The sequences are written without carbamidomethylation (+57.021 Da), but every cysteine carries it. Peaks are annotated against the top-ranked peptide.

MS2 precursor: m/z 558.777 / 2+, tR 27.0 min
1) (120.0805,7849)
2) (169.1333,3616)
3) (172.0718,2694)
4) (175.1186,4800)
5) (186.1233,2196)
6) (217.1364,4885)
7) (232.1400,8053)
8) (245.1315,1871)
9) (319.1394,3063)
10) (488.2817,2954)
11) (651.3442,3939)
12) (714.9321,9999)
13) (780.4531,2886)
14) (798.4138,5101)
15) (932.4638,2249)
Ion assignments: y1 (175.1186), y4 (488.2817), y5 (651.3442), y6 (798.4138), b2 (172.0718), b3 (319.1394), immonium F (120.0805)
Leading candidate: NGFFYVVDR
Conf.: very high, 99%
Modified residues: none | Chemical formula: C53H73N13O14 | Calculated mass: 1115.5400 Da | Matched intensity: 46% | Bonds covered: 5 of 8 | Neutral mass: 1115.539 Da | Residues the ladder does not order: N1-G2, V6-D8

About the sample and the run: The sample: material: biological traces on historical clothing; extract: SDS-PAGE single band, trypsin digest. Proteolysis was carried out with trypsin. For these measurements the instrument was Orbitrap Astral.